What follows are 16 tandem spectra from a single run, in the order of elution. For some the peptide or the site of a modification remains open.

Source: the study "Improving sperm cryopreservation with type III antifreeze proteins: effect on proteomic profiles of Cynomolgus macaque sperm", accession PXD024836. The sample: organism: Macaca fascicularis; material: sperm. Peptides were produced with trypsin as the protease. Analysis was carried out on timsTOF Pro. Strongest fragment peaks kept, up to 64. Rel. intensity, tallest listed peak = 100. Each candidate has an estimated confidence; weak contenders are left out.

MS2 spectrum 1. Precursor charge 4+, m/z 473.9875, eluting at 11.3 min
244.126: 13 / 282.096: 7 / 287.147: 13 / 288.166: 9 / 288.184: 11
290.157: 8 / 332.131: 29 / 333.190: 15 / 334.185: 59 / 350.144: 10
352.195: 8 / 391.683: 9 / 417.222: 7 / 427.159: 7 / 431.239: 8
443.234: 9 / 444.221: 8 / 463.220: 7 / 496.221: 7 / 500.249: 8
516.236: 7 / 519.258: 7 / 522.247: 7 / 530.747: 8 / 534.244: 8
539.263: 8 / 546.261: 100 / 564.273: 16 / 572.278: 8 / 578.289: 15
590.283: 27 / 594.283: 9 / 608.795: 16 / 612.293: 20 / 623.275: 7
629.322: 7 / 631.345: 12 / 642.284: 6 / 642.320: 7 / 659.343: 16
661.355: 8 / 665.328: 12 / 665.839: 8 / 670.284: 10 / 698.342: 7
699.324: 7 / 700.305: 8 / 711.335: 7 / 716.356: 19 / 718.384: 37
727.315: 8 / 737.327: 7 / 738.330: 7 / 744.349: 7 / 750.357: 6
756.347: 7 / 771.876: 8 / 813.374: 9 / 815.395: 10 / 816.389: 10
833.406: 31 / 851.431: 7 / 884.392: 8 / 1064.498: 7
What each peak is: none made
Suggested sequence: no reliable match

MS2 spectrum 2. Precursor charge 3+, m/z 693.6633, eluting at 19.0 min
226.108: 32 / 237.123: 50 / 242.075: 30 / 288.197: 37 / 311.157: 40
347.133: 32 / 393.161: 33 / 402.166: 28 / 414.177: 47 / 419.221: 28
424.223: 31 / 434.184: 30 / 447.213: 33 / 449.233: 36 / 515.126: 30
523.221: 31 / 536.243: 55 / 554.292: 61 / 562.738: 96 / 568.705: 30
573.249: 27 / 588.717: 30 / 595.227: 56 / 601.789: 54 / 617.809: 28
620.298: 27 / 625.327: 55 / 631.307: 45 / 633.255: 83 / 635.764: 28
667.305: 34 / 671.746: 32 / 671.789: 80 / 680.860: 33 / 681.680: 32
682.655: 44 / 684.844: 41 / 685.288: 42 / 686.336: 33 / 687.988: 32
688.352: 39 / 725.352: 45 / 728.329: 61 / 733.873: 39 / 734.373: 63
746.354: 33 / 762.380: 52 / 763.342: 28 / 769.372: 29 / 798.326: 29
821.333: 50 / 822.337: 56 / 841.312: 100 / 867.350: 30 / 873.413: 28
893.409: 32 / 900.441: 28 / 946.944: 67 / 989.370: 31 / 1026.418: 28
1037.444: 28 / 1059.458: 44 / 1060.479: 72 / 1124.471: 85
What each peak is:
402.166: b8-H2O++
554.292: y4
595.227: b6-H2O
625.327: y5
687.988: precursor-NH3+++
725.352: y13-NH3++
733.873: y13++
734.373: y13++ iso1
762.380: y6
763.342: b15++
821.333: b8
873.413: y7-NH3
893.409: b17++
Suggested sequence: STSSSYHAPAVTQHAPYFK, strong, 90%
Mods: none; Chemical formula: C94H135N25O29; Precursor mass error: -8.5 ppm; Backbone bonds with an ion: 6 of 18

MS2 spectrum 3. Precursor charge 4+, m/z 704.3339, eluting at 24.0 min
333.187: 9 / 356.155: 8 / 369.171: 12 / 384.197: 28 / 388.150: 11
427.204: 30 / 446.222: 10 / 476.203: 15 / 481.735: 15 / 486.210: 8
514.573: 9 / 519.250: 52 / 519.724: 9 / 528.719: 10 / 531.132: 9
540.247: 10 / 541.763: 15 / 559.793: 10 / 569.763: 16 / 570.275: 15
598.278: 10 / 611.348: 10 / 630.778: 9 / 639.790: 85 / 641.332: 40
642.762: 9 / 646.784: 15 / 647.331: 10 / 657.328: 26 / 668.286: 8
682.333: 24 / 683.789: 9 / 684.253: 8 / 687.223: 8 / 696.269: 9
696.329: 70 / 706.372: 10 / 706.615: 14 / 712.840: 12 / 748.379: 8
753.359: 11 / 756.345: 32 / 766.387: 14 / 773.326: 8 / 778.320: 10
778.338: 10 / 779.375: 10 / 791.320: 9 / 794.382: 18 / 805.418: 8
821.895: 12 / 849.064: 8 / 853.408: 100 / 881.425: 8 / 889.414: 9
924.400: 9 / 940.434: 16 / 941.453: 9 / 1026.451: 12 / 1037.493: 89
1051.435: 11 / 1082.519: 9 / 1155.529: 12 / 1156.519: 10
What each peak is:
384.197: b3
427.204: y7++
446.222: b8++
481.735: b9++
519.250: y9++
569.763: y10++
598.278: int PANSN[Deamidated]I
630.778: b12-H2O++
639.790: b12++
641.332: y5
657.328: b6
696.329: b13++
756.345: y6
766.387: a7
779.375: b15-H2O++
794.382: b7
853.408: y7
889.414: b17++
940.434: y8
1037.493: y9
1156.519: y22-H2O++
Suggested sequence: VHFTATHPANSN[Deamidated]IPSTTPSPDSELHR, weak, 55%; or VHFTATHPAN[Deamidated]SNIPSTTPSPDSELHR, very weak, 35%
Too few site-determining ions to place the modification firmly.

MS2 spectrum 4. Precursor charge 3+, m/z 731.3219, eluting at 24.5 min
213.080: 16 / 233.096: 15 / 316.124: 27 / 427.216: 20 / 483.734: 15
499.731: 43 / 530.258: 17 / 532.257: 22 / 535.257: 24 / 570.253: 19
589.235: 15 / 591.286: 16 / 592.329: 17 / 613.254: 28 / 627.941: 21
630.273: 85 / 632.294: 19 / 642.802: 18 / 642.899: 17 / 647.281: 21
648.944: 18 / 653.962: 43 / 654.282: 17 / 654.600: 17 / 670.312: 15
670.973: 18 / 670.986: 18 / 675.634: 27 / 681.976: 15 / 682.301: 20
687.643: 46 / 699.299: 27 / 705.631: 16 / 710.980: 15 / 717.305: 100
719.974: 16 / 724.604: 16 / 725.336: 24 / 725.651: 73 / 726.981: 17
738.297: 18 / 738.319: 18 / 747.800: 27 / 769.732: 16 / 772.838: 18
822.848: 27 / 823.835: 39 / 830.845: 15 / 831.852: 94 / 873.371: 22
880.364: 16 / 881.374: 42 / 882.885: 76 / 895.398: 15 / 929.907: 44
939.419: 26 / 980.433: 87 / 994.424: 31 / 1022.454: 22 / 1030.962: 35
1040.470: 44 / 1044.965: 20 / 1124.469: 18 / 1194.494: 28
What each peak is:
233.096: b2
316.124: b3-H2O
499.731: b9++
530.258: b5
535.257: b10++
589.235: y10-NH3++
613.254: y5-NH3
630.273: y5
653.962: y17+++
687.643: y18+++
699.299: y6-H2O
717.305: y6
725.336: precursor-H2O+++
725.651: precursor-NH3+++
738.319: b13++
747.800: y12++
772.838: b14-H2O++
822.848: y14-H2O++
831.852: y14++
873.371: y15++
880.364: y7
929.907: y16++
980.433: y17++
994.424: y8
1022.454: y18-NH3++
1030.962: y18++
1194.494: y10
Suggested sequence: MTTLT[Dehydrated]PAYHAENYSPEDNR, strong, 90%
Mods: dehydration on T5; Chemical formula: C94H138N26O33S; Precursor mass error: -9.2 ppm; Backbone bonds with an ion: 12 of 18

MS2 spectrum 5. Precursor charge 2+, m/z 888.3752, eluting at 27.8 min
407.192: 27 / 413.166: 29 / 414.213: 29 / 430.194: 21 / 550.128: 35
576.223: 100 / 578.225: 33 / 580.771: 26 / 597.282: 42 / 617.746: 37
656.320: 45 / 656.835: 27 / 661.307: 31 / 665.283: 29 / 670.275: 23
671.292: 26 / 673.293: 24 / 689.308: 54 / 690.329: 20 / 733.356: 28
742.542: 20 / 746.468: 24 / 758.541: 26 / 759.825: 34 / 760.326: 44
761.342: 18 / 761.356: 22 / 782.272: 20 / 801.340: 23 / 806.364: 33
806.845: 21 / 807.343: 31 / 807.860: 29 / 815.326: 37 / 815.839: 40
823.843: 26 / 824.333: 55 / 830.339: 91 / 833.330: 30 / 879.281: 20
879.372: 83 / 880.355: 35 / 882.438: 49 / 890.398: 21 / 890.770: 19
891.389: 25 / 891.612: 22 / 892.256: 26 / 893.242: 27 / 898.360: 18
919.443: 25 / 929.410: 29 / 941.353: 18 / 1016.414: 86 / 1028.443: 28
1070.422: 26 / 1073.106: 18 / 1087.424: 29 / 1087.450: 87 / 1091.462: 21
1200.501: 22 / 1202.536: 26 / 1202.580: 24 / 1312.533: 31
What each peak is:
576.223: b5
597.282: int PN[Deamidated]AELA
665.283: y10++
671.292: b6-H2O
689.308: b6
806.845: y13++
807.343: y13++ iso1
815.326: b13++
830.339: y6
879.372: precursor-H2O++
1016.414: y7
1070.422: y8-NH3
1087.450: y8
Suggested sequence: YPN[Deamidated]AELAWC[Carbamidomethyl]QEEHK, moderate, 70%; or none of these, very weak, 30%

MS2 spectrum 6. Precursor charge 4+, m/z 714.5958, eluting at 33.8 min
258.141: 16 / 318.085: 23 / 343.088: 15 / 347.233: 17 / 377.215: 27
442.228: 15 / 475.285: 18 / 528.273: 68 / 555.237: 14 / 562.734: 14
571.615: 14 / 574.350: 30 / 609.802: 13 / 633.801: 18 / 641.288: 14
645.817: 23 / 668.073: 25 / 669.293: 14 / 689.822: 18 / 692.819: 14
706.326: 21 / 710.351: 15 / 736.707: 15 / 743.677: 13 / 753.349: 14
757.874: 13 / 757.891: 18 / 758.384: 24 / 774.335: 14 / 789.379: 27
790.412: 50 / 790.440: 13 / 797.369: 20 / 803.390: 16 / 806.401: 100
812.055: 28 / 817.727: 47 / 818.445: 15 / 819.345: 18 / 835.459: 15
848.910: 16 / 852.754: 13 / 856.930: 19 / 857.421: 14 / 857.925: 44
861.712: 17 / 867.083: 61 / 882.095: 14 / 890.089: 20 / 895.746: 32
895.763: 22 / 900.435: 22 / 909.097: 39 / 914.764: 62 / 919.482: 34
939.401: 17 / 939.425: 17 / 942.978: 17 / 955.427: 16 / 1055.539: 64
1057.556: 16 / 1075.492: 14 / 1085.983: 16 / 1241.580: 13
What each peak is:
258.141: b3
347.233: y3
442.228: int DVQV
475.285: y4
528.273: y9++
571.615: y16+++
574.350: y5
609.802: y10++
710.351: precursor-NH3++++
757.891: y14++
790.440: y7
806.401: y15++
817.727: y22+++
856.930: y16++
895.763: y24+++
914.764: y25+++
1055.539: y9
1075.492: b20-NH3++
Suggested sequence: LGSFSDDLHK[Carbamyl]TPGPAAYHQTDVQVTK, moderate, 70%; or none of these, very weak, 30%

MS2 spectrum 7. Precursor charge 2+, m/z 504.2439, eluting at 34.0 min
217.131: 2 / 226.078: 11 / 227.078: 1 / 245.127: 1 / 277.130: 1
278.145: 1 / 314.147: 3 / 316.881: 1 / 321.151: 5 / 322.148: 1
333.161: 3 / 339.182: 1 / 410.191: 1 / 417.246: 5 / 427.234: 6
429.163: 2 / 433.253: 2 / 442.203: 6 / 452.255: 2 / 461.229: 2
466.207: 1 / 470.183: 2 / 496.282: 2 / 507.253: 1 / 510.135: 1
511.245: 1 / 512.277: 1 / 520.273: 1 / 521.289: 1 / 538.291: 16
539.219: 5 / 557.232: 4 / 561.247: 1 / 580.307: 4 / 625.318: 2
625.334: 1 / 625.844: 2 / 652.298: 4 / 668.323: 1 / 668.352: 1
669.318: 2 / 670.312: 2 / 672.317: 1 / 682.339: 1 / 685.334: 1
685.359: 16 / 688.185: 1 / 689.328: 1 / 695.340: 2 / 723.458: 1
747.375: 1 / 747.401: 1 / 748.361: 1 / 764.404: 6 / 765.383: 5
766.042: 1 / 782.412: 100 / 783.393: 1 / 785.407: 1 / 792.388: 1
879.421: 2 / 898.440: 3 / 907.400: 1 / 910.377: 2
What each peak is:
226.078: b2
321.151: y2-NH3
433.253: y3-H2O
511.245: int SFLY
539.219: b5-H2O
557.232: b5
652.298: b6-H2O
668.323: y5-NH3
670.312: b6
685.359: y5
764.404: y6-H2O
765.383: y6-NH3
782.412: y6
879.421: y7
Suggested sequence: QD[Dehydrated]PSFLYR, strong, 90%
Mods: dehydration on D2; Chemical formula: C47H66N12O13; Precursor mass error: -13.9 ppm; Backbone bonds with an ion: 5 of 7

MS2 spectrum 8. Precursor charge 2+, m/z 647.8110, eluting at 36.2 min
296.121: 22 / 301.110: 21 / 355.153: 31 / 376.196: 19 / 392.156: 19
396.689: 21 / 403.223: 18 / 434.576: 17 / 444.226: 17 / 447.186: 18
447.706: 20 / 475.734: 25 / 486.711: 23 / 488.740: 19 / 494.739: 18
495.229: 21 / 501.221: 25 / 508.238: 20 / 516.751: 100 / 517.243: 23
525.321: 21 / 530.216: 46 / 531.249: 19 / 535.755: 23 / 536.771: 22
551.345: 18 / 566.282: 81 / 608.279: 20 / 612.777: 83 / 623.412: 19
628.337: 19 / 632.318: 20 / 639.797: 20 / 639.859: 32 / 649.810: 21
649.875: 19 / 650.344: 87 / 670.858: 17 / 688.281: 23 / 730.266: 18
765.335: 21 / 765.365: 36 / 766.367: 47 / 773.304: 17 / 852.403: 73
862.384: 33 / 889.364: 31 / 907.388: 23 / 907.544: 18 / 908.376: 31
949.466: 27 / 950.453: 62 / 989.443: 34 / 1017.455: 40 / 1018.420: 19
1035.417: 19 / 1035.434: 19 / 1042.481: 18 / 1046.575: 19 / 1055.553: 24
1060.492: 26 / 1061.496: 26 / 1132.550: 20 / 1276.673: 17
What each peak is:
447.186: int PSDF
508.238: y9-NH3++
516.751: y9++
566.282: y10++
650.344: y5
765.365: y6
852.403: y7
889.364: b8-H2O
907.388: b8
949.466: y8
1018.420: b9-NH3
1035.434: b9
Suggested sequence: YVT[Dehydrated]PSDFDQLK, strong, 90%
Mods: dehydration on T3; Chemical formula: C60H87N13O19; Precursor mass error: -12.9 ppm; Backbone bonds with an ion: 8 of 10

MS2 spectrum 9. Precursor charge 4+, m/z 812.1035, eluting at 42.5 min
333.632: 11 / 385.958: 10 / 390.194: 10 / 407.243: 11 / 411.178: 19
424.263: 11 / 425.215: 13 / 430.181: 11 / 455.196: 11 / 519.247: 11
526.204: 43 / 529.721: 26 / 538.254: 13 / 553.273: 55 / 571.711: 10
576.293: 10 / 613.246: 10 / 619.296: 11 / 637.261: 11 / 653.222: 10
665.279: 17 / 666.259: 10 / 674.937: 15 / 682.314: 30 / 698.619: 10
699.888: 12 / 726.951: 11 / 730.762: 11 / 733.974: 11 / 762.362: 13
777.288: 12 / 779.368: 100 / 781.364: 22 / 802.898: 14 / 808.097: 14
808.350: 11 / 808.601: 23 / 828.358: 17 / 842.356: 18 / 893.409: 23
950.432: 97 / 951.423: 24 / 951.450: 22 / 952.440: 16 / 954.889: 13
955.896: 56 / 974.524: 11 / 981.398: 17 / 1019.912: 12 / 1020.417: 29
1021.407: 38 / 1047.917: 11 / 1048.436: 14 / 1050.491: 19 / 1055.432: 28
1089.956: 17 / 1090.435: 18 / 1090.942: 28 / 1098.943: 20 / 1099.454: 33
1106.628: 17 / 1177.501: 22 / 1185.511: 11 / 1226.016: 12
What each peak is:
333.632: b6-H2O++
390.194: y7++
411.178: b3
425.215: y3
526.204: b4
529.721: b9++
553.273: y5
637.261: b11++
665.279: y6-NH3
666.259: b6-H2O
682.314: y6
779.368: y7
842.356: b14++
893.409: y8
950.432: y9
1019.912: b17++
1055.432: b18++
1089.956: b19-H2O++
1090.435: b19-NH3++
1090.942: b19-NH3++ iso1
1098.943: b19++
1099.454: b19++ iso1
Suggested sequence: LHC[Carbamidomethyl]N[Deamidated]SAC[Carbamidomethyl]LTNTIHC[Carbamidomethyl]PEEASVGNPEGAFMK, strong, 85%; or LHC[Carbamidomethyl]NSAC[Carbamidomethyl]LTN[Deamidated]TIHC[Carbamidomethyl]PEEASVGNPEGAFMK, very weak, 10%
Too few site-determining ions to place the modification firmly.
Mods: carbamidomethylation on C3, deamidation on N4, carbamidomethylation on C7 and carbamidomethylation on C14; Chemical formula: C134H209N39O47S4; Precursor mass error: -6.1 ppm; Backbone bonds with an ion: 14 of 28

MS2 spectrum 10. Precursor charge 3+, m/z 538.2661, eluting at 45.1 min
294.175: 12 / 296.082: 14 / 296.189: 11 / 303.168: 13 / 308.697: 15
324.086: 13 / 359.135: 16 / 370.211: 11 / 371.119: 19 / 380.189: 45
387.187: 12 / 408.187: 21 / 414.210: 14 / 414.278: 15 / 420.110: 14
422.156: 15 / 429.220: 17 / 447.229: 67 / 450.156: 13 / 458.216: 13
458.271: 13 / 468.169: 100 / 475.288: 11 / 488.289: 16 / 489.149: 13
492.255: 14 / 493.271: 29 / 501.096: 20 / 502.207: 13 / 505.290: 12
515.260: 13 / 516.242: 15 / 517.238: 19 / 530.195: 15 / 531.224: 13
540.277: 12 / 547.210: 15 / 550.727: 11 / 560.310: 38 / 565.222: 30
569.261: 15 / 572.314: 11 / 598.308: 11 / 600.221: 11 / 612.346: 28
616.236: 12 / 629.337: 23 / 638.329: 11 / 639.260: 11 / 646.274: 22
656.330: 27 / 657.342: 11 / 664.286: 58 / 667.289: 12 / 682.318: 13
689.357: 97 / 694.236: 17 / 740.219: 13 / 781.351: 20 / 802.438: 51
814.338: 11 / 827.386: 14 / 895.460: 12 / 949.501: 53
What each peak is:
371.119: b4
380.189: int EIH
414.210: int IHY
429.220: y3-H2O
447.229: y3
450.156: b5-H2O
468.169: b5
493.271: int LEIH
547.210: b6-H2O
560.310: y4
565.222: b6
646.274: b7-H2O
664.286: b7
689.357: y5
802.438: y6
949.501: y7
Suggested sequence: GS[Dehydrated]DEPPVFLEIHYK, very weak, 30%; or GSD[Dehydrated]EPPVFLEIHYK, very weak, 30%; or GSDE[Dehydrated]PPVFLEIHYK, very weak, 25%
Too few site-determining ions to place the modification firmly.

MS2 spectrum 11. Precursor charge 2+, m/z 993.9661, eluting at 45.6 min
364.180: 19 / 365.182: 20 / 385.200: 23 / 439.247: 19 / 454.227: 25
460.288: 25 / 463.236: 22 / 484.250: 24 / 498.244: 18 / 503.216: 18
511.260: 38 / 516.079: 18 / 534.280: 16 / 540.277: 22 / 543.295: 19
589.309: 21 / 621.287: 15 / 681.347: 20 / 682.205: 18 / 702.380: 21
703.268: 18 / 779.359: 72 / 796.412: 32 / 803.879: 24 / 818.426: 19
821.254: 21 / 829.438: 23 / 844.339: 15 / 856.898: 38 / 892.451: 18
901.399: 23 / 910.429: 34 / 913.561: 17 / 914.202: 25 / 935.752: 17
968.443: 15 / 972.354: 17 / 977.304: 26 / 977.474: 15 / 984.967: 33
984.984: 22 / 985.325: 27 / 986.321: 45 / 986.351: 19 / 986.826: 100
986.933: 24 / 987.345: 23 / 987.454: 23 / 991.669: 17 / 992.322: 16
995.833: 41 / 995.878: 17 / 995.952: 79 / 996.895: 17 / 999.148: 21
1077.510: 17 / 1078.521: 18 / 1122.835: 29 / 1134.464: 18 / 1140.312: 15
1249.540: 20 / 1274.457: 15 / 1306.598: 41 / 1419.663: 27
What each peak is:
364.180: b3
511.260: b4
621.287: y6
681.347: b6
779.359: y8
803.879: y17-NH3++
892.451: y9
910.429: b9
984.967: precursor-H2O++
1077.510: y11
1078.521: y11 iso1
1249.540: y13
1306.598: y14
1419.663: y15
Suggested sequence: IYSFGLGGN[Deamidated]GQLGTGSTSNR, moderate, 80%; or none of these, very weak, 20%

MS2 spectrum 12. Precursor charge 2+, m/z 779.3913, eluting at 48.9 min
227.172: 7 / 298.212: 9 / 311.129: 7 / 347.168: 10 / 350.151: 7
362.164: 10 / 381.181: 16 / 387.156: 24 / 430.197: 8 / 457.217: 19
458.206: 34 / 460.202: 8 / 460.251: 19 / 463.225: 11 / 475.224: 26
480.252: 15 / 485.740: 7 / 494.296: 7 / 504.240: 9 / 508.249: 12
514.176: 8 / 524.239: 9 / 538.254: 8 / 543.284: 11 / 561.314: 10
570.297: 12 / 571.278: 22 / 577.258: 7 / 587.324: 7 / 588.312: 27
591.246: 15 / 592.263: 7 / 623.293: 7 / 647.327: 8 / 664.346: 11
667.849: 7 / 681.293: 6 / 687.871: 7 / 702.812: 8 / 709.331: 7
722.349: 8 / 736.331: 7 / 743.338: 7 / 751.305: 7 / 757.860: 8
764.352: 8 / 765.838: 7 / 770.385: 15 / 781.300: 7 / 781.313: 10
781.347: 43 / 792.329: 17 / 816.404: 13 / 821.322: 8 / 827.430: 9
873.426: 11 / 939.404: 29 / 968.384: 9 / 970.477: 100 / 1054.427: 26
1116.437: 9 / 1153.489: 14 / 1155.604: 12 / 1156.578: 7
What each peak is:
347.168: int FQA
387.156: b3-NH3
457.217: b4-H2O
458.206: b4-NH3
460.251: int FQAL
475.224: b4
485.740: y9++
570.297: b5-H2O
571.278: b5-NH3
588.312: b5
770.385: precursor-H2O++
816.404: y7
873.426: y8
970.477: y9
Suggested sequence: QFQALPGPPALMC[Carbamidomethyl]K, strong, 90%
Mods: carbamidomethylation on C13; Chemical formula: C70H112N18O18S2; Precursor mass error: -10.5 ppm; Backbone bonds with an ion: 4 of 13

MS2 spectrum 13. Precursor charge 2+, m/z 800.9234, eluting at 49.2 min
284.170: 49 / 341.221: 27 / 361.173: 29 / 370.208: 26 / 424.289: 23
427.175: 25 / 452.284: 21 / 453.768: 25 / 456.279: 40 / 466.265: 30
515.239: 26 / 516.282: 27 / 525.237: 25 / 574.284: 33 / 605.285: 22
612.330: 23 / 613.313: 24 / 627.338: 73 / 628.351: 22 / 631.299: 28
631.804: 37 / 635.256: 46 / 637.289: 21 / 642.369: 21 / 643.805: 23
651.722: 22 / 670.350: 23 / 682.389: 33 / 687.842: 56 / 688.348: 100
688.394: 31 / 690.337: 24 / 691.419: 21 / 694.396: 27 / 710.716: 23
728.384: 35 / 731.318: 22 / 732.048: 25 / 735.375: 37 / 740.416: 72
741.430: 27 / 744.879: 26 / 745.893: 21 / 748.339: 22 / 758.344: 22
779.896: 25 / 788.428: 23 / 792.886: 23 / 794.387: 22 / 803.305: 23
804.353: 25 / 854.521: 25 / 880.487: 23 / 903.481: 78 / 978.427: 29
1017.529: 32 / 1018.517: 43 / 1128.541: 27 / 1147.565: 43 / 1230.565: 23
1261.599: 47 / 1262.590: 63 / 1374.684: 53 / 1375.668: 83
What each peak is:
284.170: y2
574.284: y9++
627.338: y5
631.299: y10++
631.804: y10++ iso1
687.842: y11++
735.375: y12-H2O++
740.416: y6
903.481: y7
1018.517: y8
1147.565: y9
1261.599: y10
1374.684: y11
Suggested sequence: LILNEN[Deamidated]YLTELHK, very strong, 98%
Mods: deamidation on N6; Chemical formula: C73H117N17O23; Precursor mass error: -11.6 ppm; Backbone bonds with an ion: 8 of 12

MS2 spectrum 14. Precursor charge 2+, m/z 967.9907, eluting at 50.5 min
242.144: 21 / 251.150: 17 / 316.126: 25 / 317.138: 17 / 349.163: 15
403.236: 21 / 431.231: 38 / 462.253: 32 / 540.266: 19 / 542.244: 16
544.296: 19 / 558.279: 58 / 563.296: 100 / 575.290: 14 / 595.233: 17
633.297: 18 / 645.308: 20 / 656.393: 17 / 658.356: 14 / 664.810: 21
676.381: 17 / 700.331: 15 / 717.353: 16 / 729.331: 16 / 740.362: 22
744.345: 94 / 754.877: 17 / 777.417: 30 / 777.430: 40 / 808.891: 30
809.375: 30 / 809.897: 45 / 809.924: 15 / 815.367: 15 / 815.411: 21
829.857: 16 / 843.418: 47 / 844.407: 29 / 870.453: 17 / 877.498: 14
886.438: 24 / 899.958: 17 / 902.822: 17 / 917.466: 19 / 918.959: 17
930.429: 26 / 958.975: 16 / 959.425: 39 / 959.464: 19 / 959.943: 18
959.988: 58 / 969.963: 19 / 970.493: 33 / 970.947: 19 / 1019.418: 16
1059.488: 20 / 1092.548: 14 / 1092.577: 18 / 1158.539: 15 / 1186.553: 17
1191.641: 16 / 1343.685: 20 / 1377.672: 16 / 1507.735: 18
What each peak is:
317.138: b3
349.163: y3
462.253: y4
540.266: b5-H2O
558.279: b5
563.296: y5
676.381: y6
744.345: b7
777.430: y7
809.924: y15++
843.418: b8
917.466: y17++
958.975: precursor-H2O++
959.464: precursor-NH3++
1059.488: b10
1092.577: y10
1158.539: b11
1191.641: y11
Suggested sequence: TSQIQGQ[Deamidated]VSEVTLTLDSK, weak, 50%; or TSQIQ[Deamidated]GQVSEVTLTLDSK, weak, 45%
Too few site-determining ions to place the modification firmly.

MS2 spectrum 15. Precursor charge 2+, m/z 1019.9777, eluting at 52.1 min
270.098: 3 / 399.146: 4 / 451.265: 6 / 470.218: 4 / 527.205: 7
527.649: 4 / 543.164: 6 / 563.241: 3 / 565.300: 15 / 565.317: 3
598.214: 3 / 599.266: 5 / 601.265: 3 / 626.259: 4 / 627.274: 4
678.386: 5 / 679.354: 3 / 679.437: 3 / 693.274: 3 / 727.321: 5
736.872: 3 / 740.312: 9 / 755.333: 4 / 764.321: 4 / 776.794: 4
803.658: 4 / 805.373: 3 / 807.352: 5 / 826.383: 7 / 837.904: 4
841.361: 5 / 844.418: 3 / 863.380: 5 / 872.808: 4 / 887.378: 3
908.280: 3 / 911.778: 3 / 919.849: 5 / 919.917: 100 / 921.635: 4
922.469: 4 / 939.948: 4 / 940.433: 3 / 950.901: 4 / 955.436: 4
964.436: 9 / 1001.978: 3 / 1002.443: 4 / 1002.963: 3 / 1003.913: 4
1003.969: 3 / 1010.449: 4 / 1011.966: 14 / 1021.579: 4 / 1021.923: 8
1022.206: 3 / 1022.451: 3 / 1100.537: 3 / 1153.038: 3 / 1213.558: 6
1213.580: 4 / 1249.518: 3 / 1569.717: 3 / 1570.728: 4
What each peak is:
399.146: int PGDE
451.265: y3
470.218: b5
527.205: int PGDEQ
565.317: y4
599.266: b6
678.386: y5
727.321: b7
826.383: b8
919.917: y15++
922.469: y7-NH3
940.433: b9
1213.580: y9
1569.717: y12
1570.728: y12 iso1
Suggested sequence: LSPGDEQVNC[Carbamidomethyl]FNINYLR, very strong, 99%
Mods: carbamidomethylation on C10; Chemical formula: C88H135N25O29S; Precursor mass error: -8.3 ppm; Backbone bonds with an ion: 9 of 16

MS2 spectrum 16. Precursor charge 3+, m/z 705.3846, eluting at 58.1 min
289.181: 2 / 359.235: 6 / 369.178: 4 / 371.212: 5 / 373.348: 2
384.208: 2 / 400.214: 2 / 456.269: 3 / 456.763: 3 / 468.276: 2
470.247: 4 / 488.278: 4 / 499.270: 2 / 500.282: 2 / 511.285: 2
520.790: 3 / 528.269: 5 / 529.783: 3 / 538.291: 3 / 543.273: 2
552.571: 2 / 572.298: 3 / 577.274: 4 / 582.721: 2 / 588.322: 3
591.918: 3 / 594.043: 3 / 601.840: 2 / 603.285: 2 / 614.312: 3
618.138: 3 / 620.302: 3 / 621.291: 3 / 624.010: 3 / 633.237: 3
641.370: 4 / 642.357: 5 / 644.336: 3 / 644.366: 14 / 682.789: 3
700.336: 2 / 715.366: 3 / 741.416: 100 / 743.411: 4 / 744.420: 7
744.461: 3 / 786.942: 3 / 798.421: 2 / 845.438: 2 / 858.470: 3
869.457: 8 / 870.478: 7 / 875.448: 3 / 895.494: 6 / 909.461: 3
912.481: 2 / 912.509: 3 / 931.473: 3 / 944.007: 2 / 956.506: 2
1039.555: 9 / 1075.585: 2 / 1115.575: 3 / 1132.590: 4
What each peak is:
359.235: y3
371.212: y7++
400.214: b4
456.763: y8++
488.278: y4
529.783: y9-NH3++
538.291: y9++
644.366: y6
741.416: y7
869.457: b9
895.494: y8-NH3
912.509: y8
956.506: y18-H2O++
1039.555: b11
1075.585: y9
1115.575: y10-NH3
1132.590: y10
Suggested sequence: IASQVAALDLGYK[Carbamyl]PGVEAIR, strong, 90%
Mods: carbamylation on K13; Chemical formula: C94H156N26O29; Precursor mass error: -10.0 ppm; Backbone bonds with an ion: 9 of 19